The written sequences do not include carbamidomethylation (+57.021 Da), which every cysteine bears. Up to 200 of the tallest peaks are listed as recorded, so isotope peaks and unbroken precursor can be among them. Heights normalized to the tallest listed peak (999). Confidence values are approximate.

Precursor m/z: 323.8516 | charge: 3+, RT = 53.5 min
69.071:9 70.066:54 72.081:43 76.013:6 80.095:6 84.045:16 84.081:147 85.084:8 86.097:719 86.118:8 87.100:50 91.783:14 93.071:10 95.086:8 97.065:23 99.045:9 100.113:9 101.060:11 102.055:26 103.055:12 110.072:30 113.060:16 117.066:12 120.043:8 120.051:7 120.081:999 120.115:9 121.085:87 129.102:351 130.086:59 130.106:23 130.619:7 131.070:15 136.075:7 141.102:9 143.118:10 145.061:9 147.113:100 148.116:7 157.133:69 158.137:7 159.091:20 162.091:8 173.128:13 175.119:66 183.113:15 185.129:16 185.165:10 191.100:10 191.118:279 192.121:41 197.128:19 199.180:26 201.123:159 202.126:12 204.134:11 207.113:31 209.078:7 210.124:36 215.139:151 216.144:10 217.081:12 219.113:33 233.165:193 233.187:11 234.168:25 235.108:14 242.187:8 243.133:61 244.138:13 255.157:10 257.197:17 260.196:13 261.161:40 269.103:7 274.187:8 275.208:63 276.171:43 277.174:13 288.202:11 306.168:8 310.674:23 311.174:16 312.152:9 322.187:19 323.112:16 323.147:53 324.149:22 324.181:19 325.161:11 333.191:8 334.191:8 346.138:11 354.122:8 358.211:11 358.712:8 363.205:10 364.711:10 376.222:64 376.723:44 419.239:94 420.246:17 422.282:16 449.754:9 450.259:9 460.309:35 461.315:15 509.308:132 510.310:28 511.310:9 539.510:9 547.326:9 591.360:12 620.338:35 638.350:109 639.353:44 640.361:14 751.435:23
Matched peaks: 147.11 -> y1 +K; 275.21 -> y2 +K; 509.31 -> y4 +SF; 255.16 -> y4(2+); 638.35 -> y5 +E; 751.44 -> y6 +L; 376.22 -> y6(2+); 449.75 -> y7(2+) +F; 219.11 -> b2 +AF; 129.10 -> y1-H2O; 130.09 -> y1-NH3; 257.20 -> y2-H2O; 620.34 -> y5-H2O; 310.67 -> y5-H2O(2+); 191.12 -> a2; 207.11 -> internal SF-CO; 215.14 -> internal LE-CO; 217.08 -> internal ES; 233.17 -> internal FL-CO; 235.11 -> internal SF; 243.13 -> internal LE; 261.16 -> internal FL; 276.17 -> internal FK; 363.21 -> internal SFK; 84.05 -> imm. E-H2O; 84.08 -> imm. K-NH3; 86.10 -> imm. L/I; 102.06 -> imm. E; 120.08 -> imm. F; 85.08 -> imm. K-NH3 iso1; 87.10 -> imm. L/I iso1; 121.09 -> imm. F iso1; 130.11 -> y1-H2O iso1; 148.12 -> y1 iso1; 192.12 -> a2 iso1; 216.14 -> internal LE-CO iso1; 234.17 -> internal FL-CO iso1; 244.14 -> internal LE iso1; 277.17 -> internal FK iso1; 311.17 -> y5-H2O(2+) iso1; 376.72 -> y6(2+) iso1; 450.26 -> y7(2+) iso1; 510.31 -> y4 iso1; 511.31 -> y4 iso2; 639.35 -> y5 iso1; 640.36 -> y5 iso2
Rank 1: AFLESFKK
Assignment confidence: very high, 99%
Other possibilities: none close
Molecular formula: C47H72N10O12; Mass error: -0.2 ppm; Share of listed intensity explained: 76%; Cleavages seen: 6 of 7; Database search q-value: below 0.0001; Taxon: Mus musculus; Measured neutral mass: 968.533 Da

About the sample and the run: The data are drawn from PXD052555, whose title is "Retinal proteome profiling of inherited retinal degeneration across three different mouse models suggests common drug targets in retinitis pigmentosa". The sample was obtained from Mus musculus. Recorded for this sample: material: retina; genotype: wild type; health: healthy; time: postnatal day 38; setting: dark rearing to postnatal day 28, then cyclic light rearing for 9 days; sex: female. Proteins were proteolysed with trypsin. Acquisition: HCD on Q Exactive.